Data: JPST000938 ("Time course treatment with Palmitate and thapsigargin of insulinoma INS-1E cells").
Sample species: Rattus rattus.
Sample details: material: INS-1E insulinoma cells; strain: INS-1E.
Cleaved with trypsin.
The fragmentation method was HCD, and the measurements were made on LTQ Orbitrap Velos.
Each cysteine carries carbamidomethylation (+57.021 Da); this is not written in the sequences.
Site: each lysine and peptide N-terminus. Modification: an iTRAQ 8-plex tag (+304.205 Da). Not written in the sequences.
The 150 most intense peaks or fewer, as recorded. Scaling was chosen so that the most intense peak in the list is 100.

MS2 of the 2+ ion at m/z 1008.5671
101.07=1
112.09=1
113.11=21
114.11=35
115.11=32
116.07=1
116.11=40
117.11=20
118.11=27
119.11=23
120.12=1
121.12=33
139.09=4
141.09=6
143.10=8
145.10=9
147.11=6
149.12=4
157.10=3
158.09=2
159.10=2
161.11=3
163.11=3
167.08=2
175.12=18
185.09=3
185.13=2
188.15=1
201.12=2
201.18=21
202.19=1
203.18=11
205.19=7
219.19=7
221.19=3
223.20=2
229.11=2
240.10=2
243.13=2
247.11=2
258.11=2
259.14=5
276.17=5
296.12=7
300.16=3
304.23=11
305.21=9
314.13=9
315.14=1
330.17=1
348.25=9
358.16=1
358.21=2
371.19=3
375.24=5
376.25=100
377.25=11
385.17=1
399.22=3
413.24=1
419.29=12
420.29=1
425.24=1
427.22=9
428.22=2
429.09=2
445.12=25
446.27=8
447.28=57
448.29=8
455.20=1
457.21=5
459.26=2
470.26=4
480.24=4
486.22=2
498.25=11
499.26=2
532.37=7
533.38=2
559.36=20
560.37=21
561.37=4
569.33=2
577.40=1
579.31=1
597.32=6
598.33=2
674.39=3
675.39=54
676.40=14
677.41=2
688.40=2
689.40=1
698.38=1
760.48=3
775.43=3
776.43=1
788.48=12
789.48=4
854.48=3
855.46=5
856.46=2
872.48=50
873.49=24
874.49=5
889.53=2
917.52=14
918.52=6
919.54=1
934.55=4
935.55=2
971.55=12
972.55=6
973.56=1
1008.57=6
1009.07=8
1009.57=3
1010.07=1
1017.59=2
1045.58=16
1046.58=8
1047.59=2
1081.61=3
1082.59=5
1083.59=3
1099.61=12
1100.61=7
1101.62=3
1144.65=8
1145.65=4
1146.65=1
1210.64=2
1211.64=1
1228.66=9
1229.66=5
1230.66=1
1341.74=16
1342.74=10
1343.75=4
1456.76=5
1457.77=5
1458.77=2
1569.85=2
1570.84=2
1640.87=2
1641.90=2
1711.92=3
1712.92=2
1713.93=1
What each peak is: {"175.12": "y(1)", "276.17": "y(2)", "375.24": "y(3)", "446.27": "y(4)", "559.36": "y(5)", "688.40": "y(6)", "775.43": "y(7)", "872.48": "y(8)", "971.55": "y(9)", "1099.61": "y(10)", "1228.66": "y(11)", "1341.74": "y(12)", "1456.76": "y(13)", "1569.85": "y(14)", "1640.87": "y(15)", "376.25": "b(1)", "447.28": "b(2)", "560.37": "b(3)", "675.39": "b(4)", "788.48": "b(5)", "917.52": "b(6)", "1045.58": "b(7)", "1144.65": "b(8)", "1641.90": "b(13)", "158.09": "y(1)-NH3", "259.14": "y(2)-NH3", "358.21": "y(3)-NH3", "854.48": "y(8)-H2O", "855.46": "y(8)-NH3", "1081.61": "y(10)-H2O", "1082.59": "y(10)-NH3", "1210.64": "y(11)-H2O", "348.25": "a(1)", "419.29": "a(2)", "532.37": "a(3)", "760.48": "a(5)", "889.53": "a(6)", "1017.59": "a(7)", "1008.57": "precursor++", "157.10": "PS-CO internal", "167.08": "PS-H2O internal", "185.09": "PS internal", "185.13": "AL internal", "201.12": "VT internal", "229.11": "LD internal", "240.10": "EQ-H2O internal", "243.13": "LE internal", "258.11": "EQ internal", "296.12": "PSE-H2O internal", "300.16": "ALD internal", "314.13": "PSE internal", "330.17": "SEL internal", "358.16": "DLE internal", "371.19": "LEQ internal", "413.24": "ALDL internal", "427.22": "PSEL internal", "470.26": "LEQV internal", "486.22": "DLEQ internal", "498.25": "PSELA internal", "597.32": "PSELAV internal", "101.07": "immonium Q", "112.09": "immonium R-NH3", "305.21": "whole tag", "113.11": "reporter ion", "114.11": "reporter ion", "115.11": "reporter ion", "116.11": "reporter ion", "117.11": "reporter ion", "118.11": "reporter ion", "119.11": "reporter ion", "120.12": "reporter ion", "121.12": "reporter ion", "315.14": "PSE internal isotope", "377.25": "b(1) isotope", "420.29": "a(2) isotope", "428.22": "PSEL internal isotope", "448.29": "b(2) isotope", "499.26": "PSELA internal isotope", "533.38": "a(3) isotope", "561.37": "b(3) isotope", "598.33": "PSELAV internal isotope", "676.40": "b(4) isotope", "677.41": "b(4) 2nd isotope", "689.40": "y(6) isotope", "776.43": "y(7) isotope", "789.48": "b(5) isotope", "856.46": "y(8)-NH3 isotope", "873.49": "y(8) isotope", "874.49": "y(8) 2nd isotope", "918.52": "b(6) isotope", "919.54": "b(6) 2nd isotope", "972.55": "y(9) isotope", "973.56": "y(9) 2nd isotope", "1009.07": "precursor++ isotope", "1009.57": "precursor++ 2nd isotope", "1010.07": "precursor++ 3rd isotope", "1046.58": "b(7) isotope", "1047.59": "b(7) 2nd isotope", "1083.59": "y(10)-NH3 isotope", "1100.61": "y(10) isotope", "1101.62": "y(10) 2nd isotope", "1145.65": "b(8) isotope", "1146.65": "b(8) 2nd isotope", "1211.64": "y(11)-H2O isotope", "1229.66": "y(11) isotope", "1230.66": "y(11) 2nd isotope", "1342.74": "y(12) isotope", "1343.75": "y(12) 2nd isotope", "1457.77": "y(13) isotope", "1458.77": "y(13) 2nd isotope", "1570.84": "y(14) isotope"}
Putative peptide: AALDLEQVPSELAVTR
Confidence: 99%
Could also be: n/a
Chemical formula: C81[13C]7H150N23[15N]O29; Calculated monoisotopic mass: 2015.1206 Da; Matched intensity: 85%; Bonds covered: 15 of 15; Source protein: Leucine-rich PPR motif-containing protein, mitochondrial (Lrpprc, Q5SGE0); Order not shown by the fragments: none